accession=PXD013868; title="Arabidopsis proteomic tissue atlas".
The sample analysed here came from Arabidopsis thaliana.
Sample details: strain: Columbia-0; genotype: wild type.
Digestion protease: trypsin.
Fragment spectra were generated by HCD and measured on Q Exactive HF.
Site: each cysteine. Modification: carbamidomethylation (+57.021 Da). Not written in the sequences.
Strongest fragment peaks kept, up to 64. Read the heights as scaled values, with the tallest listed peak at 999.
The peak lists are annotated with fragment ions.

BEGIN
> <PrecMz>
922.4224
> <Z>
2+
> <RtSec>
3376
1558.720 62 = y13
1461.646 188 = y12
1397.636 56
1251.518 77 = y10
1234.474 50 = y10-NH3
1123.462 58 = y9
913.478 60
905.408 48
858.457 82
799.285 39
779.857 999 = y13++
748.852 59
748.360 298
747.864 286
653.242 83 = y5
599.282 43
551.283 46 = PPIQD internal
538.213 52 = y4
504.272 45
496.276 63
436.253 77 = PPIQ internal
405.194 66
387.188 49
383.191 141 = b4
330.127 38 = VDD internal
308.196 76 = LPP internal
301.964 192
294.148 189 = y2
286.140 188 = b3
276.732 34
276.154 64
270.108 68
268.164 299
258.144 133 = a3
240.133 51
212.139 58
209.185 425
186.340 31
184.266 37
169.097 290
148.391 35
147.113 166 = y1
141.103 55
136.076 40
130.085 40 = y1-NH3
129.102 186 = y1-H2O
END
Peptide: GDLPPIQDQQVDDEM[Oxidation]K
Certainty: 99%
PTMs: oxidation on M15; Chemical formula: C76H122N20O31S; Precursor error: -0.2 ppm; Matched intensity: 50%; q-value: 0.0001